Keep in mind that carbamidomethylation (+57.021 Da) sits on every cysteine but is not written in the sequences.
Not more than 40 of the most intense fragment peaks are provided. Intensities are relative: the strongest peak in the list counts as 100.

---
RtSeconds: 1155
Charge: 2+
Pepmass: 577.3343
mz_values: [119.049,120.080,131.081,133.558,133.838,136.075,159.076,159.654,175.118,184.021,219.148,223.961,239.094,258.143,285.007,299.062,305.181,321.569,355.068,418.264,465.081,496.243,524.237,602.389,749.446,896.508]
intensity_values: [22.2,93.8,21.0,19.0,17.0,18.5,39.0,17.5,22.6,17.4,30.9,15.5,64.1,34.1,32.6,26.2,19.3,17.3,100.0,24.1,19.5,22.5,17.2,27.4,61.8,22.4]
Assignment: SAVFFAILASK
Est. probability: 0.99
Calculated monoisotopic mass: 1152.6543 Da
Matched intensity: 42%
Bonds covered: 6 of 10
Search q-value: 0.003
Protein's organism: Dictyostelium discoideum
Neutral mass: 1152.654 Da
Stretches of unproven order: S1-A2, A6-I7, A9-K11
Peak identities: imm F = 120.080 | y7 = 749.446 | b2 = 159.076 | b3 = 258.143 | y6 = 602.389 | y4 = 418.264 | y8 = 896.508 | a2 = 131.081 | y3 = 305.181

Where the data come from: Species in the dataset: Dictyostelium discoideum and Salmonella enterica subsp. enterica serovar Typhimurium str. 14028S. Conditions of this sample: fraction: gel slice 4. The proteins underwent trypsin digestion. The instrument in this experiment was Q Exactive; ions were fragmented by HCD.